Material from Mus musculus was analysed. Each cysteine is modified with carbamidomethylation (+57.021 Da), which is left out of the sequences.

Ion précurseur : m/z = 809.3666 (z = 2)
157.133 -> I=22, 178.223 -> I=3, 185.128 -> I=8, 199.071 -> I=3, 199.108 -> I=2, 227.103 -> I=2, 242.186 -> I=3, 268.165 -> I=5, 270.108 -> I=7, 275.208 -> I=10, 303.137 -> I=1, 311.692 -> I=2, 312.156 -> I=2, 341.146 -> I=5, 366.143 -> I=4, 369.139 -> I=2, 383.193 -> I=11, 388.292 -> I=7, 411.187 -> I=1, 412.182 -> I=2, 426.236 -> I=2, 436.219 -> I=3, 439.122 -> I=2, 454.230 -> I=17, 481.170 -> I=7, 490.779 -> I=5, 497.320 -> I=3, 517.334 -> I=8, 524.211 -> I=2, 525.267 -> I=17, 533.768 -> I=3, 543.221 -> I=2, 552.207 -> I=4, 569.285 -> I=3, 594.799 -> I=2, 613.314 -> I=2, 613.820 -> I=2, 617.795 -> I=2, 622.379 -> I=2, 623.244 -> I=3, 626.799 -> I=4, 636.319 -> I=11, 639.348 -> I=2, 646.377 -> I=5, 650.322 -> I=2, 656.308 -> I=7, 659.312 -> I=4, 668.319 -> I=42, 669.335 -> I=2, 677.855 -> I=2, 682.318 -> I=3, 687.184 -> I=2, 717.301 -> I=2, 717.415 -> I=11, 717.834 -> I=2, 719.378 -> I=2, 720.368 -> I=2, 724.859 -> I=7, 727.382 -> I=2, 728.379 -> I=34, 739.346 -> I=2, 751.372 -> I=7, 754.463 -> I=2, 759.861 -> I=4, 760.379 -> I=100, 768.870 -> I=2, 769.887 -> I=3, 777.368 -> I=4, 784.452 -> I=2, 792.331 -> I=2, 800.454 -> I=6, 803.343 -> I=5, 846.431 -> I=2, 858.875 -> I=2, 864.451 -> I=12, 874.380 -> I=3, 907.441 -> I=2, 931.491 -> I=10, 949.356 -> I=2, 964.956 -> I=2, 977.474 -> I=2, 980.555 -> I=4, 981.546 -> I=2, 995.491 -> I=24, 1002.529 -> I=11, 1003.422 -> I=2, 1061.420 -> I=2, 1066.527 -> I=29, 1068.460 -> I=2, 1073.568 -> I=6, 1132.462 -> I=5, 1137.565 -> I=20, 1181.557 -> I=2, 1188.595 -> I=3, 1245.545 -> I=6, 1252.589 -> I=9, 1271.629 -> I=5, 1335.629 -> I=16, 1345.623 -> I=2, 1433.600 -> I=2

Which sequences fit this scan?
AIT[+79.9663]DAAMM[+15.9949]AEELKK
ID confidence: very high, 99%
Alternative assignments: none

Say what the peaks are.
275.208 y2, 388.292 y3, 517.334 y4, 646.377 y5, 717.415 y6, 864.451 y7, 995.491 y8, 1066.527 y9, 533.768 y9^2+, 1137.565 y10, 569.285 y10^2+, 1252.589 y11, 626.799 y11^2+, 1433.600 y12, 717.301 y12^2+, 185.128 b2, 366.143 b3, 481.170 b4, 552.207 b5, 623.244 b6, 800.454 y7-CH4SO, 846.431 y7-H2O, 931.491 y8-CH4SO, 977.474 y8-H2O, 1002.529 y9-CH4SO, 1073.568 y10-CH4SO, 1188.595 y11-CH4SO, 594.799 y11-CH4SO^2+, 617.795 y11-H2O^2+, 1335.629 y12-H3PO4, 668.319 y12-H3PO4^2+, 724.859 y13-H3PO4^2+, 268.165 b3-H3PO4, 383.193 b4-H3PO4, 454.230 b5-H3PO4, 525.267 b6-H3PO4, 656.308 b7-H3PO4, 803.343 b8-H3PO4, 874.380 b9-H3PO4, 1003.422 b10-H3PO4, 1132.462 b11-H3PO4, 1245.545 b12-H3PO4, 157.133 a2, 524.211 a5, 760.379 p-H3PO4^2+, 777.368 p-CH4SO^2+, 242.186 int. LK, 439.122 int. T[+79.9663]DAA

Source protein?
Myosin-2 (Myh2, G3UW82), residues 1765 to 1778; the same sequence is also encoded elsewhere (other genes: 7).

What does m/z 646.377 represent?
You are looking at y5 at m/z 646.377, which corresponds to the last 5 residues (EELKK), charge 1+.

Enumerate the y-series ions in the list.
y2, y3, y4, y5, y6, y7, y8, y9, y10, y11 and y12.